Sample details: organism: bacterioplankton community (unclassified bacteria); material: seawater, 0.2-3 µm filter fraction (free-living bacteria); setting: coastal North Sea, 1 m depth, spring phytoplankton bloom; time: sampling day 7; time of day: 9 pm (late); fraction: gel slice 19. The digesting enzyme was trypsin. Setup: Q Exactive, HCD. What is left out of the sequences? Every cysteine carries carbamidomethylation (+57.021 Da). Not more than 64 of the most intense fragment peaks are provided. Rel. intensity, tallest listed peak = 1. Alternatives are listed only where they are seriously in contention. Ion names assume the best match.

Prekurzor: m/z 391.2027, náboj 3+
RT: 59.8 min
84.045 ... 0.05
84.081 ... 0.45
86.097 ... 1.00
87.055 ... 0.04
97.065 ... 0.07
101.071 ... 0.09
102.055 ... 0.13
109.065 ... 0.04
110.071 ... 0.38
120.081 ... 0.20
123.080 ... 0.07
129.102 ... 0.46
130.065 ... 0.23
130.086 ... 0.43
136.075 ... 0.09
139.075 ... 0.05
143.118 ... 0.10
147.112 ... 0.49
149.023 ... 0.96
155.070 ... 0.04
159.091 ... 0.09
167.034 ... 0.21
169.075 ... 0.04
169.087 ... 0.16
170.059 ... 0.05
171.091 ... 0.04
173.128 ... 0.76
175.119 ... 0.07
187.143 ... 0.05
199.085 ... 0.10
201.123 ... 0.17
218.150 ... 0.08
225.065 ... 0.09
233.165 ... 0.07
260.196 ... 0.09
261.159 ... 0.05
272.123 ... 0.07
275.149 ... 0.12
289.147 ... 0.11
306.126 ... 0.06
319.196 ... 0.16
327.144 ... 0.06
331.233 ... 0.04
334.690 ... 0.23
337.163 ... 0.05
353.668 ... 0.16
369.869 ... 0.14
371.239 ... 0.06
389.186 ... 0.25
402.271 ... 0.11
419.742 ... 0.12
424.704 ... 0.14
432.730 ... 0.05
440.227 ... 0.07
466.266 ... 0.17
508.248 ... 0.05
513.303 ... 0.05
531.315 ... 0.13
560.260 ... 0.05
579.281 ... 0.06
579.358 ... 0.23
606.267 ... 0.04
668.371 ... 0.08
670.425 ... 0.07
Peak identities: no ion series assigned
Suggested sequence: not identified
Neutral mass: 1170.586 Da